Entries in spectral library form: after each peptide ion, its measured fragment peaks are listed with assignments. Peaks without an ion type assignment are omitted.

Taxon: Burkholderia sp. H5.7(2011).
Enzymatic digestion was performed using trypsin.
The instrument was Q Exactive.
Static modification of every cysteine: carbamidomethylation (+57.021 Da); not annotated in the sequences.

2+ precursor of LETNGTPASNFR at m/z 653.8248
169.097,"39" <internal PA>
175.118,"66" <y1+>
215.139,"456" <a2+>
216.097,"131" <internal TN>
243.134,"451" <b2+>
273.118,"51" <internal TNG>
515.247,"44" <b5+>
523.259,"67" <y4+>
691.352,"999" <y6+>
849.412,"164" <y8+>
1047.493,"51" <y10-NH3+>
1064.506,"126" <y10+>
Reliability: 0.99

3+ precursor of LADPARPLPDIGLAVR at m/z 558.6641
157.134,"299" <a2+>
158.092,"20" <y1-NH3+>
175.119,"102" <y1+>
185.129,"192" <b2+>
213.087,"42" <internal DP>
300.155,"71" <b3+>
325.198,"60" <internal PAR>
345.224,"43" <y3+>
420.751,"23" <y8++>
458.311,"33" <y4+>
515.330,"175" <y5+>
535.336,"36" <internal PARPL>
628.415,"213" <y6+>
639.393,"26" <y12++>
678.904,"26" <y13-H2O++>
679.407,"37" <y13-NH3++>
687.915,"999" <y13++>
736.916,"33" <y14-NH3++>
743.441,"44" <y7+>
745.429,"243" <y14++>
780.947,"155" <y15++>
806.493,"21" <a8+>
834.488,"46" <b8+>
840.496,"66" <y8+>
1046.562,"50" <b10+>
1050.630,"97" <y10+>
Reliability: 0.99

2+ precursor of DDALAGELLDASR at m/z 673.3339
157.134,"79" <internal AL-CO>
175.119,"110" <y1+>
185.128,"79" <internal AL>
203.066,"36" <a2+>
215.139,"84" <internal EL-CO>
229.118,"33" <internal LD>
231.061,"431" <b2+>
243.135,"64" <internal EL>
262.149,"29" <y2+>
274.103,"126" <a3+>
284.087,"27" <b3-H2O+>
300.156,"78" <internal DAL>
302.098,"916" <b3+>
333.186,"198" <y3+>
387.187,"29" <a4+>
415.182,"177" <b4+>
448.213,"122" <y4+>
486.220,"64" <b5+>
561.298,"158" <y5+>
803.421,"126" <y7+>
860.446,"916" <y8+>
931.483,"999" <y9+>
1044.561,"137" <y10+>
Reliability: 0.99